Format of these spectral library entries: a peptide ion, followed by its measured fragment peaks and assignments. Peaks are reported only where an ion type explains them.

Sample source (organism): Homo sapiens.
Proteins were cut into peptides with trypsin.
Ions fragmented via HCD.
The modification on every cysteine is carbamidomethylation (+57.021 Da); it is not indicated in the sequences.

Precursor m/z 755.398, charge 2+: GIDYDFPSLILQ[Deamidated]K
799.49  100 (y7)
143.12  65 (a2)
946.56  48 (y8)
1061.59  48 (y9)
286.14  46 (b3)
171.11  33 (b2)
251.10  31 (internal-DY-CO)
394.12  26 (internal-DYD)
1339.68  26 (y11)
389.24  23 (y3)
136.08  18 (Imm-Y)
279.10  18 (internal-DY)
1224.65  18 (y10)
411.26  14 (internal-PSLI)
502.32  12 (y4)
298.18  9 (internal-PSL)
524.34  9 (internal-PSLIL)
653.39  9 (internal-PSLILQ[Deamidated])
702.44  8 (y6)
120.08  8 (Imm-F)
276.16  7 (y2)
147.11  7 (y1)
258.14  6 (a3)
564.23  5 (b5)
615.40  5 (y5)
280.17  5 (internal-PSL-H2O)
546.22  4 (b5-H2O)
229.12  4 (internal-ID)
ID confidence: 99%